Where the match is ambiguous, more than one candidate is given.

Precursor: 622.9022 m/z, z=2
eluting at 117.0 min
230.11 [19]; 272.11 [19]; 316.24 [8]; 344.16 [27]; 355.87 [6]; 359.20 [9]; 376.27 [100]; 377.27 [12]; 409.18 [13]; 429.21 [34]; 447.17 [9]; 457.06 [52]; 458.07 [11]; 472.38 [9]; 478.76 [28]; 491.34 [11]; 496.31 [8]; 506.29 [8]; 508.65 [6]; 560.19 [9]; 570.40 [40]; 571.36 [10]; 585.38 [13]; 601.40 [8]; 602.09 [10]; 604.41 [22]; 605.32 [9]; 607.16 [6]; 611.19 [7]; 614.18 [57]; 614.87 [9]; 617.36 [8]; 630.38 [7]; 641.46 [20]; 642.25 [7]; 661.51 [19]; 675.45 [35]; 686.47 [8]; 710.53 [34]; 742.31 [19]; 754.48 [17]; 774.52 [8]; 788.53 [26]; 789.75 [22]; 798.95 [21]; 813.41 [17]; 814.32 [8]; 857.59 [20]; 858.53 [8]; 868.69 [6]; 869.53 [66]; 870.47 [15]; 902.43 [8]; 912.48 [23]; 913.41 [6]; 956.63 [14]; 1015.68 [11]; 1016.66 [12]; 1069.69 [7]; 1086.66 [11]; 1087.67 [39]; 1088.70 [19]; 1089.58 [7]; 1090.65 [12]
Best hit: [TMT6plex]-NLLALDK[TMT6plex] (98%)
Modified residues: a TMT 6/10/11-plex tag on the N-terminus and a TMT 6/10/11-plex tag on K7; Elemental formula: C51[13C]8H103N11[15N]2O15; Calculated mass: 1243.7906 Da; Precursor error: -0.6 ppm; Backbone bonds with an ion: 6 of 6; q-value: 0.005; Taxon: Homo sapiens; Measured neutral mass: 1243.790 Da; Order taken from the database: none
Interpreted peaks: 316.24 (a1), 344.16 (b1), 376.27 (y1), 377.27 (y1 iso1), 429.21 (a2), 491.34 (y2), 570.40 (b3), 571.36 (b3 iso1), 604.41 (y3), 605.32 (y3 iso1), 614.18 (p-18^2), 641.46 (b4), 675.45 (y4), 754.48 (b5), 788.53 (y5), 869.53 (b6), 870.47 (b6 iso1)

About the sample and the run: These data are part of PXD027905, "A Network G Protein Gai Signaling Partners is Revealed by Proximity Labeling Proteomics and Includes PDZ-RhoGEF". Sample species: Homo sapiens. The sample was digested using trypsin. The mass spectrometer used was Orbitrap Fusion, with CID as the fragmentation method. Low-resolution MS/MS; allow 0.5 m/z on fragment masses.